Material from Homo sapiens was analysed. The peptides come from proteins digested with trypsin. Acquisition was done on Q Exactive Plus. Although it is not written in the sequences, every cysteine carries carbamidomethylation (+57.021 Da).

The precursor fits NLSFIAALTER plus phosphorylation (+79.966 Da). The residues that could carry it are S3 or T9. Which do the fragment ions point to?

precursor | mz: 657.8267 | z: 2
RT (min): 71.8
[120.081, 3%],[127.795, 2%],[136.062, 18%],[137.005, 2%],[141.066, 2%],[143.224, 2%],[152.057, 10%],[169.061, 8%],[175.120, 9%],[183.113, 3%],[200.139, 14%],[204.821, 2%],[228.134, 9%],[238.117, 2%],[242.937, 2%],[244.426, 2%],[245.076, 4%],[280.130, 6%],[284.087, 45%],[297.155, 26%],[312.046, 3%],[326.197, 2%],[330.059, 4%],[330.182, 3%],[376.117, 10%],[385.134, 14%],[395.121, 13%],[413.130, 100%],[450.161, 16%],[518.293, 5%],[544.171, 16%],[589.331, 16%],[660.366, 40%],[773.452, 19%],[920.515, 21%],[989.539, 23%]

Site = S3; peptide = NLS(+79.97)FIAALTER. On the basis of y6 at 660.366, y7 at 773.452 and y8 at 920.515, the site that fits is S3, not T9.

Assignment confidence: confident, 99%
Peak annotations:
660.366  y6
297.155  b3-H3PO4
989.539  y9-H3PO4
920.515  y8
773.452  y7
589.331  y5
200.139  a2
175.120  y1
228.134  b2
518.293  y4
120.081  immonium F